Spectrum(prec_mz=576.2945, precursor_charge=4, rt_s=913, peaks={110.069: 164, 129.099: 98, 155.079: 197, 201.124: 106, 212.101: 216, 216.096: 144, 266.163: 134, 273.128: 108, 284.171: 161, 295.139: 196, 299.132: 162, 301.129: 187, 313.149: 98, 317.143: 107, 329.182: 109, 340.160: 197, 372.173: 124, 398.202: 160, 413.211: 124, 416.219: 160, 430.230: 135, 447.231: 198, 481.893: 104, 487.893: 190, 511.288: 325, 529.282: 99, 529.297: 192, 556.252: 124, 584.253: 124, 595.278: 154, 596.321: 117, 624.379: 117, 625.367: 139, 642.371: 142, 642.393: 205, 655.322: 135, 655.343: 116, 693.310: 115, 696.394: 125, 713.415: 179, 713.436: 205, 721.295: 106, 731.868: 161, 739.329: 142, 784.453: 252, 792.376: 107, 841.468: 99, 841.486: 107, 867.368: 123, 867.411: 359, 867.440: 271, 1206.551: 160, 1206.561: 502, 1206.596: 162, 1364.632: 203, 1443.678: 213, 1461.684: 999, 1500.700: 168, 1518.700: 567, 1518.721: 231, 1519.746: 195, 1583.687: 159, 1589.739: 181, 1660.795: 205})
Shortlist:
1. VTNTLIAAGPGTPNQPDAHYHK (very strong)
Modified residues: none | Chemical formula: C101H156N30O32 | Precursor error: -0.6 ppm | Bonds covered: 13 of 21 | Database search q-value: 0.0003 | Observed mass: 2301.149 Da | Order not fixed by the main ion series: V1-T2, N3-T4, G11-T12, P13-Q15, P16-D17, A18-H19, H21-K22
Fragment assignments: 1461.68 (y(13)), 1518.70 (y(14)), 1206.56 (y(10)), 867.41 (y(7)), 511.29 (b(5)-H2O), 784.45 (b(8)), 212.10 (int. PN), 1443.68 (y(13)-H2O), 642.39 (b(6)), 1660.80 (y(16)), 1364.63 (y(12)), 447.23 (y(3)), 155.08 (int. GP), 340.16 (int. PNQ), 295.14 (int. TPN-H2O), 529.30 (b(5)), 487.89 (y(13)+++), 301.13 (int. HY), 1589.74 (y(15)), 713.42 (b(7)), 1500.70 (y(14)-H2O), 110.07 (Imm-H), 299.13 (int. TNT-H2O), 284.17 (y(2)), 416.22 (b(4)), 398.20 (b(4)-H2O), 595.28 (y(10)-NH3++), 216.10 (int. TN), 655.32 (y(5)), 430.23 (int. TNTL), 266.16 (y(2)-H2O), 696.39 (b(7)-NH3), 584.25 (int. PDAHY), 624.38 (b(6)-H2O), 329.18 (int. NTL), 317.14 (int. TNT), 841.49 (b(9)), 201.12 (b(2)), 721.30 (int. PDAHYH), 129.10 (y(1)-H2O), 313.15 (int. TPN)

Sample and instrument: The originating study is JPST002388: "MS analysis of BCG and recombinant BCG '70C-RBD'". Experimental condition: organism: Mycobacterium bovis BCG; medium: Sauton medium; extract: SDS-PAGE gel band, in-gel trypsin digest. Digestion: trypsin. MS used: TripleTOF 5600.